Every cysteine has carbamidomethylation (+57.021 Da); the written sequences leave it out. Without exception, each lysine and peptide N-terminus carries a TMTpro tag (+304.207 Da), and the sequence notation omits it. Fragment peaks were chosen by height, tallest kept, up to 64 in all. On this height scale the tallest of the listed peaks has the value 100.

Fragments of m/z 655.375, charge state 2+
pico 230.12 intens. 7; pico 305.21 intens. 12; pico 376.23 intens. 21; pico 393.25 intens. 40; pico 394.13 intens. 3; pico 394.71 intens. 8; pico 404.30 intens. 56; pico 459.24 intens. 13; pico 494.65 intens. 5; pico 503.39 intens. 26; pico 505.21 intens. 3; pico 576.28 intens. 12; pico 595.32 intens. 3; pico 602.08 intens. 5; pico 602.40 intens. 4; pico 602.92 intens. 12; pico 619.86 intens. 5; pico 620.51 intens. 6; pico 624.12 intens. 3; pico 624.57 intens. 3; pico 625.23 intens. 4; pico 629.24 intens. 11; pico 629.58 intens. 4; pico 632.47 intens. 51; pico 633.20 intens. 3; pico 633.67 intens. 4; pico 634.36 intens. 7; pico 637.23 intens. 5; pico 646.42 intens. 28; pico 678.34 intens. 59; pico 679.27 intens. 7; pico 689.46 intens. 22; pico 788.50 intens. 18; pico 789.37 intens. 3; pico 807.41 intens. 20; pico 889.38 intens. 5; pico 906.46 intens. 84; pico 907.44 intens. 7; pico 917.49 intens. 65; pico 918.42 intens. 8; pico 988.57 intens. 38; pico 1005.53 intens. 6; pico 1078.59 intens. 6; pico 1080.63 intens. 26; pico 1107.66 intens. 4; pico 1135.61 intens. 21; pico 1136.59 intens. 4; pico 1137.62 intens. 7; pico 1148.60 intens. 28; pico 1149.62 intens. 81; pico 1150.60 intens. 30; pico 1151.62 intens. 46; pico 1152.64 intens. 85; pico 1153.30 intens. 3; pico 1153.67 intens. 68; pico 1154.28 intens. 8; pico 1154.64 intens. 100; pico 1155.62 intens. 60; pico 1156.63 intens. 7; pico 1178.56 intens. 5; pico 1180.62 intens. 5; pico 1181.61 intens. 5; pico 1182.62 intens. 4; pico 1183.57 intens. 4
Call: VVEGVEAFR (prob. 99%)
Modifications: only the fixed ones | Explained intensity: 46% | Bonds covered: 8 of 8 | Source protein: Dabb (KY5_3928, A0A291QBR5) | Neutral mass: 1308.735 Da
Fragment matches: 393.25 [y3] | 678.34 [y6] | 807.41 [y7] | 906.46 [y8] | 404.30 [b1] | 503.39 [b2] | 632.47 [b3] | 689.46 [b4] | 788.50 [b5] | 917.49 [b6] | 988.57 [b7] | 1135.61 [b8] | 305.21 [y2-NH3] | 505.21 [y4-NH3] | 889.38 [y8-NH3] | 1107.66 [a8] | 376.23 [y3-NH3 or a1] | 646.42 [precursor-H2O^2] | 394.13 [y3 M+1] | 679.27 [y6 M+1] | 907.44 [y8 M+1] | 918.42 [b6 M+1] | 1136.59 [b8 M+1]

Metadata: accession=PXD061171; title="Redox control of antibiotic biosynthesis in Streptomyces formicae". In terms of species, the sample is from Streptomyces formicae. The sample: material: whole-cell biomass; medium: SFM agar; time: 5 days growth. Cleaved with trypsin. Measured on Orbitrap Eclipse (CID). Fragment masses are of low resolution, good to about 0.5 m/z.